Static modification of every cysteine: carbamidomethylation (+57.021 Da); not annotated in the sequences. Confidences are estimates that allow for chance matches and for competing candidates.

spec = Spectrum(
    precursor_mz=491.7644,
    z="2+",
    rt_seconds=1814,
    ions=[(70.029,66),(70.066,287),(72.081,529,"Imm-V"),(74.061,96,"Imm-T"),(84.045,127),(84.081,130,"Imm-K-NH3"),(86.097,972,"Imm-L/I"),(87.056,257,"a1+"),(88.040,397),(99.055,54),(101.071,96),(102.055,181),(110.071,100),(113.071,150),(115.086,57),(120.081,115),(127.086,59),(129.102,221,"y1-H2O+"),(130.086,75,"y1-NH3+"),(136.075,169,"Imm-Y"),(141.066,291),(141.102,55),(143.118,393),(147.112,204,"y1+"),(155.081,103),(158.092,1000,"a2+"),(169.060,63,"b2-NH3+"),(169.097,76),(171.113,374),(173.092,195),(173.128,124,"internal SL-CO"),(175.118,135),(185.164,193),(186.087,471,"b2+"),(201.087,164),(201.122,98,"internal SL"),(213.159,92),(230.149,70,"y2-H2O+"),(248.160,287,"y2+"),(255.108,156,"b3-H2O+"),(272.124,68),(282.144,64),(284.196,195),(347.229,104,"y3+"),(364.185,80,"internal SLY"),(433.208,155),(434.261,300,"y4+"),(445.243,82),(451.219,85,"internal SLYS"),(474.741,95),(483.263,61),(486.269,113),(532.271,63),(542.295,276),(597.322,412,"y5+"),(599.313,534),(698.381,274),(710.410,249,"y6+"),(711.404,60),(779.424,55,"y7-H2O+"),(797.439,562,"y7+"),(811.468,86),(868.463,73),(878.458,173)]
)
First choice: NASLYSVTK
Estimated probability: 0.99
Other possibilities: none close
Modifications: none
Molecular formula: C43H71N11O15
Mass error: +1.2 ppm
Matched intensity: 52%
Bonds covered: 7 of 8
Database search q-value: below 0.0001
From protein: Short-chain dehydrogenase/reductase (RAM_24880, A0A9R0UA41)
Location: 148-156
Neutral mass: 981.514 Da
Residues whose order the peaks leave open: N1-A2

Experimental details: The sample was obtained from Amycolatopsis mediterranei S699. Recorded for this sample: material: cells. Cleaved with trypsin. Which instrument? Q Exactive.